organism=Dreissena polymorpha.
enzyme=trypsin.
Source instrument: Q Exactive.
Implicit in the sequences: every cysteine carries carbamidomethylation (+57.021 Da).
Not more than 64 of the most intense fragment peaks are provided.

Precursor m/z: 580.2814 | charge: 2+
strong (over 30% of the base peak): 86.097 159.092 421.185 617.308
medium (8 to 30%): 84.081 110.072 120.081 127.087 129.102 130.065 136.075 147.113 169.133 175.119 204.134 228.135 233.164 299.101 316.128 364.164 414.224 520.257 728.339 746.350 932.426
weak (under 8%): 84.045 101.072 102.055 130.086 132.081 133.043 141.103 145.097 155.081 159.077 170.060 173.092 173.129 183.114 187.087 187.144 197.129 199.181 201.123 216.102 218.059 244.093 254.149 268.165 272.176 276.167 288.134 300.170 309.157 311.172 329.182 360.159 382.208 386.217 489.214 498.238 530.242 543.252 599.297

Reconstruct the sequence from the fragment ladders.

The precursor ion (m/z 580.2814, charge 2+) has a neutral mass of 1158.548 Da.

y ladder, starting at 19.018 for water plus a proton, read from the C-terminus:
y1 147.113: +128.095 = K
y2 204.134: +57.021 = G
y3 364.164: +160.030 = C(+57.02)
y4 421.185: +57.021 = G
y5 520.257: +99.072 = V
y6 617.308: +97.051 = P
y7 746.350: +129.042 = E
y8 932.426: +186.076 = W
End of the y ladder to MH+: 227.13 = a gap that could be A + R, or L/I + N, or Q + V

Reading from the N-terminal end, the b series starts at a proton (1.007):
b 228.135: +227.128 = a gap that could be A + R, or L/I + N, or Q + V
b 543.252: +315.117 = a gap that could be E + W

From these steps alone: <227.128>WEPVGCGK.

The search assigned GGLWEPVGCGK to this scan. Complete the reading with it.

GGL weighs 227.127, for the gap of 227.128.
Whole peptide: calculated 1158.549 Da, measured 1158.548.

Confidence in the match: 99%
Identified fragments: 84.045 imm. E-H2O | 84.081 imm. K-NH3 | 86.097 imm. L/I | 102.055 imm. E | 129.102 y_1-H2O | 130.086 y_1-NH3 | 133.043 imm. C(cam) | 147.113 y_1 | 159.092 imm. W | 169.133 int PV-CO | 197.129 int PV | 204.134 y_2 | 218.059 int GC | 228.135 b_3 | 254.149 int PVG | 272.176 int LW-CO | 288.134 int WE-CO | 300.170 int LW | 309.157 y_6^2 | 316.128 int WE | 364.164 y_3 | 421.185 y_4 | 520.257 y_5 | 543.252 b_5 | 617.308 y_6 | 728.339 y_7-H2O | 746.350 y_7 | 932.426 y_8